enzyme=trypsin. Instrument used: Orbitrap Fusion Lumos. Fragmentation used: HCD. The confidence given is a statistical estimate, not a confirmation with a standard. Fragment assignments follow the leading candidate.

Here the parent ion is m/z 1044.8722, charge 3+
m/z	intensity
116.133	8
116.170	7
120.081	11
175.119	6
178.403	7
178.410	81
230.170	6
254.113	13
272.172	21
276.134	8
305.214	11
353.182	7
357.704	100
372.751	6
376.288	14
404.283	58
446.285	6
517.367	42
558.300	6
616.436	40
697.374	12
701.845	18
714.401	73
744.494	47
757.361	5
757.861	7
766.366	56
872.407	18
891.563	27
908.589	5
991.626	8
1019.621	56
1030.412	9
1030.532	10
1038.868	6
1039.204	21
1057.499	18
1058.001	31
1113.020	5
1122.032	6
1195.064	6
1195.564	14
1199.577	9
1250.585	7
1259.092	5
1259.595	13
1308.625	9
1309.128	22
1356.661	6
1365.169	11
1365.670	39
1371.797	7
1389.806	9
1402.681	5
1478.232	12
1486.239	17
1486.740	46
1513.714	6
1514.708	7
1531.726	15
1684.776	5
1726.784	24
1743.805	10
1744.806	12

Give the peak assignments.
y1 = 175.12, y2 = 272.17, y6 = 714.40, y6^2+ = 357.70, y12 = 1402.68, y12^2+ = 701.85, y13 = 1531.73, y13^2+ = 766.37, y15 = 1743.81, y15^2+ = 872.41, y19^2+ = 1057.50, y21^2+ = 1195.06, y22^2+ = 1259.09, y23^2+ = 1308.63, y24^2+ = 1365.17, b1 = 404.28, b2 = 517.37, b3 = 616.44, b4 = 744.49, b5 = 891.56, b6 = 1019.62, b10 = 1389.81, y6-17 = 697.37, y11-17 = 1199.58, y13-18 = 1513.71, y13-17 = 1514.71, y13-18^2+ = 757.36, y15-17 = 1726.78, y20-17^2+ = 1113.02, y22-17^2+ = 1250.59, y24-17^2+ = 1356.66, b10-18 = 1371.80, a1 = 376.29, a6 = 991.63, precursor-18^3+ = 1038.87, precursor-17^3+ = 1039.20, int(QF) = 276.13, Imm-F = 120.08, whole tag = 305.21, y13-18^2+ 13C = 757.86, y19^2+ 13C = 1058.00, y21^2+ 13C = 1195.56, y22^2+ 13C = 1259.60, y23^2+ 13C = 1309.13, y15 13C = 1744.81

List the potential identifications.
(tmtpro)-VIVQFQPSSVPDEWGTTQDGQTRPR
ID confidence: 0.99
Lower-ranked matches: none

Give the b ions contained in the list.
b1, b2, b3, b4, b5, b6 and b10.

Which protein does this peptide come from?
SEC23-interacting protein (SEC23IP, Q9Y6Y8), residues 398 to 422.

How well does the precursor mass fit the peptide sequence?
Theoretical m/z = 1044.8726, thus error = -0.4 ppm.

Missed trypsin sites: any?
None were missed.